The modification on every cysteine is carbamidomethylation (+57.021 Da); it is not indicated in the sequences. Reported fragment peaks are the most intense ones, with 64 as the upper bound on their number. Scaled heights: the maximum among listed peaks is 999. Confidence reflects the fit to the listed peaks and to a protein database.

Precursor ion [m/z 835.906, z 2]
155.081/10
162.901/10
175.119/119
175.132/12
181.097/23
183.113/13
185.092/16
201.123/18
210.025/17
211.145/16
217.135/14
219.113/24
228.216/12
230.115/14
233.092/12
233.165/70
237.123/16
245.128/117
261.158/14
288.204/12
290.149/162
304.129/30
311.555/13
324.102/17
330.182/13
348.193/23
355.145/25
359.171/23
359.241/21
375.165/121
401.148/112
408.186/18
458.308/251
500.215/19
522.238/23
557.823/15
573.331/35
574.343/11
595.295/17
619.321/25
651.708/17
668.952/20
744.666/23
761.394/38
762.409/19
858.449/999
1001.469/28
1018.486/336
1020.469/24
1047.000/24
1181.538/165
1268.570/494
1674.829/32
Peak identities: 175.119: y1 +R; 288.204: y2 +L; 359.241: y3 +A; 458.308: y4 +V; 573.331: y5 +D; 761.394: y7 +GM; 858.449: y8 +P; 1018.486: y9 +C; 1181.538: y10 +Y; 1268.570: y11 +S; 290.149: b3 +AAF; 1001.469: y9-NH3; 155.081: int PG; 183.113: int LS-H2O; 201.123: int LS; 219.113: int AF; 233.165: int FL-CO; 261.158: int FL; 324.102: int YC; 330.182: int FLS-H2O; 348.193: int FLS; 401.148: int PGMD; 500.215: int PGMDV
Best candidate: AAFLSYCPGMDVALR (99%)
PTMs: only the fixed ones | Theoretical neutral mass: 1669.7956 Da | Matched intensity: 80% | Bond coverage: 11 of 14 | Order taken from the database: A1-F3, G9-M10

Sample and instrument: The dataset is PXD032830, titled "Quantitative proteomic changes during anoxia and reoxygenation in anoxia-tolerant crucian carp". The study asks how the proteome of the anoxia-tolerant crucian carp responds to anoxia and reoxygenation. Brain, heart and liver from fish kept in normoxia, five days of anoxia, or five days of anoxia plus one day of reoxygenation (six fish per group) were analysed by label-free proteomics. Tissue lysis, acetone precipitation, reduction and alkylation, trypsin digestion, ZipTip C18 cleanup; nano-LC on a 50 cm PepMap C18 column with a Q Exactive, data-dependent top-10 HCD, label-free quantification. Protein digestion was performed with trypsin. Mass spectrometer used: Q Exactive.